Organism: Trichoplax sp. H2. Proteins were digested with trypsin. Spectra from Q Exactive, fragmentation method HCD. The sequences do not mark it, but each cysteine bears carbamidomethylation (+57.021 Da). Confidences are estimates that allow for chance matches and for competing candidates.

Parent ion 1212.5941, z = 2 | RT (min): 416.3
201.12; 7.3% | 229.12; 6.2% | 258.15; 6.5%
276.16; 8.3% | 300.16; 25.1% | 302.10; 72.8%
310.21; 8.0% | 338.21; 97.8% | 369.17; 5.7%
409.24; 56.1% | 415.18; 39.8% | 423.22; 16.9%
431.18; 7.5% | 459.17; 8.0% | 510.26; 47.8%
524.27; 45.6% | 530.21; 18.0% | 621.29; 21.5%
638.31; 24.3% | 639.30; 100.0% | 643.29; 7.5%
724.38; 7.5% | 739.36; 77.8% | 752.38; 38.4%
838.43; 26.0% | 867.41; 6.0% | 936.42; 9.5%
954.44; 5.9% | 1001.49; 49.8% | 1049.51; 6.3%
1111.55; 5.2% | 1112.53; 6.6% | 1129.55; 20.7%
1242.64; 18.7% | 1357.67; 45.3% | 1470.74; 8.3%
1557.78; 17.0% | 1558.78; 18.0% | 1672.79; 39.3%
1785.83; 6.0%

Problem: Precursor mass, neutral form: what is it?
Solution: 2423.174 Da, from (m/z − 1.00728) × 2.

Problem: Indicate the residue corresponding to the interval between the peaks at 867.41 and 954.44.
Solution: They sit 87.03 apart, and that matches serine (S) (residue mass 87.03).

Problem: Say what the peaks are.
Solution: 276.16 is y2+ | 423.22 is y3+ | 510.26 is y4+ | 638.31 is y5+ | 739.36 is y6+ | 838.43 is y7+ | 1001.49 is y8+ | 1129.55 is y9+ | 1242.64 is y10+ | 1357.67 is y11+ | 1470.74 is y12+ | 1557.78 is y13+ | 1672.79 is y14+ | 338.21 is b3+ | 409.24 is b4+ | 524.27 is b5+ | 639.30 is b6+ | 752.38 is b7+ | 867.41 is b8+ | 954.44 is b9+ | 258.15 is y2-H2O+ | 1111.55 is y9-H2O+ | 621.29 is b6-H2O+ | 936.42 is b9-H2O+ | 1049.51 is b10-H2O+ | 310.21 is a3+ | 724.38 is a7+ | 201.12 is SL internal | 229.12 is DI internal | 300.16 is LAD internal | 302.10 is ADD internal | 415.18 is LADD internal | 431.18 is DIDS internal | 459.17 is DDID internal | 1558.78 is y13+ iso1

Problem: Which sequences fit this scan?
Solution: [Gln->pyro-Glu]-QLLADDIDSLDLQYVTQSFEK, 99%